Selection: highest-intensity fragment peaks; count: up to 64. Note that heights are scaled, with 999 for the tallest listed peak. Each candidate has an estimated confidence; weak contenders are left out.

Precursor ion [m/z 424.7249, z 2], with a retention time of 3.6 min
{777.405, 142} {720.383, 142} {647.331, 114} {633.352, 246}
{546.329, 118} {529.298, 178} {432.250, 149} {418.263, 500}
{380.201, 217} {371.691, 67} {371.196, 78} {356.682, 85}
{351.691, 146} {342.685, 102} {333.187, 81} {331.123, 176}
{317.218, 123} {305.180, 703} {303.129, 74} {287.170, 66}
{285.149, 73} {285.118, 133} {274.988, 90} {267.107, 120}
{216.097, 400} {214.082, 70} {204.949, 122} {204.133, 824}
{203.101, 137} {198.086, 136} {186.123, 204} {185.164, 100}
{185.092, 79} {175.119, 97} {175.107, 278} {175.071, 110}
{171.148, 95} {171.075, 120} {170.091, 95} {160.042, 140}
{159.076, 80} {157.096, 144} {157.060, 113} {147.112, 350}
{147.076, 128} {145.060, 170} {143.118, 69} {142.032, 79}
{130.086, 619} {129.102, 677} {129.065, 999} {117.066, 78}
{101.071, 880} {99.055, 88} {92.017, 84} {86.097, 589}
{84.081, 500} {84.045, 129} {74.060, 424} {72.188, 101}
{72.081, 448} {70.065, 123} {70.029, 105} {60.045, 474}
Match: AGSSQLTGK
Confidence in the match: 99%
Modified residues: none
Elemental formula: C34H61N11O14
Precursor mass error: -5.5 ppm
Explained intensity: 73%
Backbone bonds with an ion: 8 of 8
Protein: Outer membrane protein beta-barrel domain-containing protein (NITMOv2_4554, A0A0K2GJ06)
Taxon: Nitrospira moscoviensis
Order taken from the database: none
Peak annotations:
60.05: imm. S
74.06: imm. T
84.05: imm. Q-NH3
84.08: imm. K-NH3
86.10: imm. L/I
101.07: a2
117.07: int(GS-CO)
129.07: b2
129.10: y1-H2O
130.09: y1-NH3
145.06: int(GS)
147.08: int(SS-CO)
147.11: y1
157.06: int(SS-H2O)
159.08: int(TG)
175.07: int(SS)
186.12: y2-H2O
198.09: b3-H2O
204.13: y2
216.10: b3
285.12: b4-H2O
287.17: y3-H2O
303.13: b4
305.18: y3
351.69: y7-H2O++
380.20: y8-H2O++
418.26: y4
529.30: y5-NH3
633.35: y6
720.38: y7
777.41: y8

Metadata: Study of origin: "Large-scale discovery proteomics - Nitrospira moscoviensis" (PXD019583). The origin of the sample is Nitrospira moscoviensis. Sample details: run type: fraction series; strain: M-1; genome: NZ_CP011801.1; material: cells; medium: NOB mineral salts medium with nitrite; setting: membrane bioreactor, steady state; extract: soluble protein fraction, high pH reversed-phase fractionated; fraction: high pH fraction 1. The proteins underwent trypsin digestion. Instrument = Q Exactive.